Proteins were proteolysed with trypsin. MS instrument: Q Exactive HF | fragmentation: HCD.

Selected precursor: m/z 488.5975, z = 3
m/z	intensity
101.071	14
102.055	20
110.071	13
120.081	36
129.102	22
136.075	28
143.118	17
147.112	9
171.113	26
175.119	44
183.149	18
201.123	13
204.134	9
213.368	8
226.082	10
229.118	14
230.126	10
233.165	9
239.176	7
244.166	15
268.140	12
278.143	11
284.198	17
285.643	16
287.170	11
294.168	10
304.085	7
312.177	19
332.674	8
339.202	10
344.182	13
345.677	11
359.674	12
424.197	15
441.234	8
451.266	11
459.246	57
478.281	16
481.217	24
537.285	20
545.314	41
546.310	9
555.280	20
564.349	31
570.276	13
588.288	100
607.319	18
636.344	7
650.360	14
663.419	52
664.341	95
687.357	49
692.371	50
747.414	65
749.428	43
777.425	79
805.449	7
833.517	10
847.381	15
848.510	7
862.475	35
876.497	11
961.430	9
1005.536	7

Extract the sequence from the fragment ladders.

The 3+ precursor at m/z 488.5975 corresponds to a neutral mass of 1462.771 Da.

y ladder from the C-terminus, baseline water + proton = 19.018:
y1 175.119: +156.101 = R
y2 312.177: +137.058 = H
y3 459.246: +147.069 = F
y4 588.288: +129.042 = E
y5 687.357: +99.069 = V
The last y ion falls 776.42 short of MH+, which corresponds to an unassigned stretch

For the b series, read from the N-terminus and start from a proton (1.007):
b ion 268.140: +267.133 = an unassigned stretch
b ion 478.281: +210.141 = a gap, perhaps L/I + P
b ion 607.319: +129.038 = E
b ion 664.341: +57.022 = G
b ion 777.425: +113.084 = L/I
b ion 876.497: +99.072 = V
b ion 1005.536: +129.039 = E
How far from the last b ion to MH+ minus water? 440.23 = an unassigned stretch

So far the sequence reads <267.133><210.141>EGLVEFHR, with masses in place of the unread parts. Read L as L or I.

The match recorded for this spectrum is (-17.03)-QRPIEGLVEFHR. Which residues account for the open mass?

Gap 267.133 -> (-17.03)-QR (267.133)
Gap 210.141 -> PI (210.137)
Calculated mass 1462.768 Da; observed 1462.771 Da.

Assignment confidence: 99%
Marked peaks:
101.071,imm(Q)
102.055,imm(E)
110.071,imm(H)
120.081,imm(F)
143.118,GL-CO internal
171.113,GL internal
175.119,y1
201.123,VE-CO internal
229.118,VE internal
230.126,y3++
268.140,b2
285.643,y4-H2O++
312.177,y2
332.674,b6++
344.182,y5++
459.246,y3
478.281,b4
570.276,y4-H2O
588.288,y4
607.319,b5
636.344,a6
664.341,b6
687.357,y5
749.428,a7
777.425,b7
876.497,b8
1005.536,b9
Probably co-isolated: RHFNYENQLPIQFSR, charge 4, m/z 488.00; its peaks: b2 294.168, b3 441.234, b4 555.280, y5 650.360, y6 747.414, b6 847.381, b7 961.430